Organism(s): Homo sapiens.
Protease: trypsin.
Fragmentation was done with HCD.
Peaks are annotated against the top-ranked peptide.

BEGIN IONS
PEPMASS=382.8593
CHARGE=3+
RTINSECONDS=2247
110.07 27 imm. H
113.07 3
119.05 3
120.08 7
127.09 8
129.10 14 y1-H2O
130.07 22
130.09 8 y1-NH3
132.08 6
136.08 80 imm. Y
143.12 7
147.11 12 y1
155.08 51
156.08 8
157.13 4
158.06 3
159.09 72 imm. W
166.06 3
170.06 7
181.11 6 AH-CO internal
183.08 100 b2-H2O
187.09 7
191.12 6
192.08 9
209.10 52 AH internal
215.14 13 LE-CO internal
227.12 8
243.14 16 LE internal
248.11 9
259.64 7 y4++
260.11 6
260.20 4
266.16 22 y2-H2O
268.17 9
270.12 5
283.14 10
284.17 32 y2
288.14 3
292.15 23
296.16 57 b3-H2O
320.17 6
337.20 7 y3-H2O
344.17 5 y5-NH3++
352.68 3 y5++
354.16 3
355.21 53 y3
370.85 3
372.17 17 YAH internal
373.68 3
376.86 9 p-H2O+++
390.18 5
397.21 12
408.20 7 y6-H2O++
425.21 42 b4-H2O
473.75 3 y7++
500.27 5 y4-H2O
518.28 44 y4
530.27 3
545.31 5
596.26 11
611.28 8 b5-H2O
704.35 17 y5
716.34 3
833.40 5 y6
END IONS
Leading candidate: [+42.0106]-SALEWYAHK
Probability: 99%
Modified residues: acetylation on the N-terminus
Monoisotopic mass: 1145.5506 Da
Precursor mass error: +4.8 ppm
Explained intensity: 72%
Cleavages seen: 7 of 8
Species: Homo sapiens
Residues whose order the peaks leave open: S1-A2